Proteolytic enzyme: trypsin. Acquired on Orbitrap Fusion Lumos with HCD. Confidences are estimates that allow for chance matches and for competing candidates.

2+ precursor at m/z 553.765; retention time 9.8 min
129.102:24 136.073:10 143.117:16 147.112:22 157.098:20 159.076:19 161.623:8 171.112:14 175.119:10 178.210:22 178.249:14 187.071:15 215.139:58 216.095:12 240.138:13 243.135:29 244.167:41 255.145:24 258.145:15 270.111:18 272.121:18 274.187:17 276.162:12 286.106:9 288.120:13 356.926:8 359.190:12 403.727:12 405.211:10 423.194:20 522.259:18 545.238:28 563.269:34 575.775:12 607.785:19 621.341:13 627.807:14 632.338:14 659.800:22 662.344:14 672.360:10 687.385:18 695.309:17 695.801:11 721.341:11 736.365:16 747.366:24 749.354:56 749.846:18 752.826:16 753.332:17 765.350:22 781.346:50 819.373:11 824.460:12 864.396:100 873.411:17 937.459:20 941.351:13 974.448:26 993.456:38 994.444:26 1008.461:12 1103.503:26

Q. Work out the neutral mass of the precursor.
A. Evaluating 2 × (m/z − 1.00728) gives 1105.515 Da.

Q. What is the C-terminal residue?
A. K (lysine).

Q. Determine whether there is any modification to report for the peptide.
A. No, none to report.

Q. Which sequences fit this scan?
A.
  LEDSVSEEAK	98%

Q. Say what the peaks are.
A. 147.112 = y1, 563.269 = y5, 662.344 = y6, 749.354 = y7, 864.396 = y8, 993.456 = y9, 243.135 = b2, 129.102 = y1-H2O, 215.139 = a2

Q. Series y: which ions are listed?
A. y1, y5, y6, y7, y8 and y9.

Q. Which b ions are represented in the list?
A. b2.